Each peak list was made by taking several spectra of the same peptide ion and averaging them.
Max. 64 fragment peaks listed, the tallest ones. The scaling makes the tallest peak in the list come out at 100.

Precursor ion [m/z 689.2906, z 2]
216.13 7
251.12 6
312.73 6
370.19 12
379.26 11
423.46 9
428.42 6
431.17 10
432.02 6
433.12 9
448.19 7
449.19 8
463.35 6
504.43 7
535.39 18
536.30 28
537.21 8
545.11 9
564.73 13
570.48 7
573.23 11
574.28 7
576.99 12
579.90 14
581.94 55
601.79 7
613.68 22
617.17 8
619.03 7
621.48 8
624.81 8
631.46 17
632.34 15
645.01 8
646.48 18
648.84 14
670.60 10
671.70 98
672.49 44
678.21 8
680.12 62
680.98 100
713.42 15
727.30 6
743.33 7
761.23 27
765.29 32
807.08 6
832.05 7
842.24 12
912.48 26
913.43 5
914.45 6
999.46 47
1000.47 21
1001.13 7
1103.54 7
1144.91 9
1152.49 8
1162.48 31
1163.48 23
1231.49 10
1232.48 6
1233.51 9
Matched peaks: 536.30 (y4), 765.29 (y6 +ND), 912.48 (y7 +F), 999.46 (y8 +S), 1162.48 (y9 +Y), 581.94 (y9 2+), 216.13 (b2 +TN), 379.26 (b3 +Y), 727.30 (b6 +SFN), 842.24 (b7 +D), 1103.54 (b9 +NM(ox)), 1231.49 (b10 +Q), 448.19 (b4-H2O), 449.19 (b4-NH3), 680.12 (precursor-H2O 2+), 537.21 (y4 M+1), 913.43 (y7 M+1), 1000.47 (y8 M+1), 1163.48 (y9 M+1), 1232.48 (b10 M+1)
Ranked matches: {"TNYSFNDNM(ox)QK": "almost certain, 99%"}
Modified residues: oxidation on M9 | Chemical formula: C57H84N16O22S | Monoisotopic mass: 1376.5667 Da | Cleavages seen: 8 of 10

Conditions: Biological source: Plasmodium falciparum. Fragmentation | CID. Fragment masses are of low resolution, good to about 0.5 m/z.